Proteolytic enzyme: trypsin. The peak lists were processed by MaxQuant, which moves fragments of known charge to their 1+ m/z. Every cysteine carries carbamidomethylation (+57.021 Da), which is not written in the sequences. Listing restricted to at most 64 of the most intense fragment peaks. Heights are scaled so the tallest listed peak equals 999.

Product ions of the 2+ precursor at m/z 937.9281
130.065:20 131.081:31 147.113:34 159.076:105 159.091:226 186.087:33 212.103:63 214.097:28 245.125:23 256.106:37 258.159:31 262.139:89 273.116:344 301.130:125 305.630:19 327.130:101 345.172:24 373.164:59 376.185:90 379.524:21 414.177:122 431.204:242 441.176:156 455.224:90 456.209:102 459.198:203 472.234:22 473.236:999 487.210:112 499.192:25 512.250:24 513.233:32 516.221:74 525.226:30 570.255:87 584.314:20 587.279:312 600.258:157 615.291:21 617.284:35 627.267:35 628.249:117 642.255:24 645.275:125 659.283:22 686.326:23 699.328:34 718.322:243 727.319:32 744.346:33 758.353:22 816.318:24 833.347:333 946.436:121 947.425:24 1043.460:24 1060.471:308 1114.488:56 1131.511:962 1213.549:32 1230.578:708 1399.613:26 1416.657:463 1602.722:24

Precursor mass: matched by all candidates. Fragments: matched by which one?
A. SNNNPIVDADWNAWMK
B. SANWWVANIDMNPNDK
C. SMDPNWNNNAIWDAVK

Option B, SANWWVANIDMNPNDK.

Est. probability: 0.99
Labelled peaks:
- y4, 473.236
- y10, 1131.511
- y11, 1230.578
- y12, 1416.657
- b3, 273.116
- y7, 833.347
- y5, 587.279
- y9, 1060.471
- y6, 718.322
- a4, 431.204
- imm W, 159.091
- b4, 459.198
- int. NPND, 441.176
- b5, 645.275
- int. NW, 301.130
- y8, 946.436
- b5-NH3, 628.249
- int. NWW, 487.210
- b2, 159.076
- y4-NH3, 456.209
- int. PND, 327.130
- y4-H2O, 455.224
- y3, 376.185
- y2, 262.139
- y5-NH3, 570.255
- int. NP, 212.103
- int. WW, 373.164
- y10-NH3, 1114.488
- b5-H2O, 627.267
- a5, 617.284
- y1, 147.113
- int. AN, 186.087
- b6, 744.346
- y11-NH3, 1213.549
- b6-NH3, 727.319
- a2, 131.081
- int. WW-CO, 345.172
- y7-NH3, 816.318
- y13, 1602.722
- a3, 245.125
- int. WWV, 472.234